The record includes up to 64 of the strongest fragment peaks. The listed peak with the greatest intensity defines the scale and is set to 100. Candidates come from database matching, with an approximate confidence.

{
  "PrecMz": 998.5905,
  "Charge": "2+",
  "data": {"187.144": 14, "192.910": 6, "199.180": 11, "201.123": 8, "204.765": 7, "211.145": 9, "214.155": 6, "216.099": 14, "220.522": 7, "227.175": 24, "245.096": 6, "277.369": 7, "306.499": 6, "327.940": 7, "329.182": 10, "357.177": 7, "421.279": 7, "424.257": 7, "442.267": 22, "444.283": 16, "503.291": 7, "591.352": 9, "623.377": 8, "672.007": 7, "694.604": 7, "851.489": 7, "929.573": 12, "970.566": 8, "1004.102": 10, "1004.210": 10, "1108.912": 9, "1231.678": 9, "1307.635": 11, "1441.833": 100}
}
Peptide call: LLSQIPLALEVLDFPTVK, strong
Monoisotopic mass: 1995.1656 Da
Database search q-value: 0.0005
From protein: Protein kinase-like protein SCY1 (SCY1, P53009)
Residues: 479-496
Species: Saccharomyces cerevisiae
Neutral mass: 1995.166 Da
Residues whose order the peaks leave open: S3-Q4, P6-D13, P15-K18
What each peak is:
m/z 199.18: a2
m/z 201.12: int. LS
m/z 211.15: int. IP
m/z 216.10: int. SQ
m/z 227.18: b2
m/z 329.18: int. LSQ
m/z 424.26: b4-H2O
m/z 442.27: b4
m/z 444.28: y4
m/z 591.35: y5
m/z 623.38: int. PLALEV
m/z 1441.83: y13

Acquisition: Sample organism: Saccharomyces cerevisiae. Sample conditions: material: affinity pull-down eluate. The proteins had been digested by trypsin. MS instrument: Orbitrap Fusion Lumos. The software merged each recognised isotope cluster into one peak at charge 1.